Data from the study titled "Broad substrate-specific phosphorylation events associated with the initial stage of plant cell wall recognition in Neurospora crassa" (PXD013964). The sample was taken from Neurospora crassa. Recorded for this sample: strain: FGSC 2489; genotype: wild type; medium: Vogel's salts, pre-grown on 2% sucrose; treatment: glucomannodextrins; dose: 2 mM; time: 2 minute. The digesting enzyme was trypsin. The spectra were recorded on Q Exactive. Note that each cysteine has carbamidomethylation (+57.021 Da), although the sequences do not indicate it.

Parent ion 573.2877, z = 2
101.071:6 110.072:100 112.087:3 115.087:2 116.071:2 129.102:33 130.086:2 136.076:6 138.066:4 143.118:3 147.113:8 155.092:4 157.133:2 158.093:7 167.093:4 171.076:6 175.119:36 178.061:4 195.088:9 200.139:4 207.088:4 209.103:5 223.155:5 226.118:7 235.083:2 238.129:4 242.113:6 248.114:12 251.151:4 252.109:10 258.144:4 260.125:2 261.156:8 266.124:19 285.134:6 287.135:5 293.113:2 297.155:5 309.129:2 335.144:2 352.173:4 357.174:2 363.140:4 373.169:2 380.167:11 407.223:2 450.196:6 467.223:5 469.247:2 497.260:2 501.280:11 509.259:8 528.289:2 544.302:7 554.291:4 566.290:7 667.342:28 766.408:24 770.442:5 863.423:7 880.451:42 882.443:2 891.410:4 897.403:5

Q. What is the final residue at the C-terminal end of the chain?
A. Residue: arginine (R).

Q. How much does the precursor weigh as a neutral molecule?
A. Mass (neutral) 1144.561 Da, computed as (m/z − 1.00728) × 2.

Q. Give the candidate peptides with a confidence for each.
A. AGHNVTVYER
Probability correct: 0.99

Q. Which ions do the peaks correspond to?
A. 175.12 -> y1, 467.22 -> y3, 566.29 -> y4, 667.34 -> y5, 766.41 -> y6, 880.45 -> y7, 509.26 -> y8 2+, 266.12 -> b3, 380.17 -> b4, 158.09 -> y1-NH3, 287.14 -> y2-NH3, 450.20 -> y3-NH3, 863.42 -> y7-NH3, 248.11 -> b3-H2O, 363.14 -> b4-NH3, 101.07 -> a2, 238.13 -> a3, 352.17 -> a4, 167.09 -> internal GH-CO, 195.09 -> internal GH, 252.11 -> internal HN, 293.11 -> internal YE, 309.13 -> internal GHN, 110.07 -> imm H, 112.09 -> imm R-NH3, 136.08 -> imm Y

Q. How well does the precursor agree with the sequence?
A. m/z (calc) = 573.2885; error = -1.5 ppm.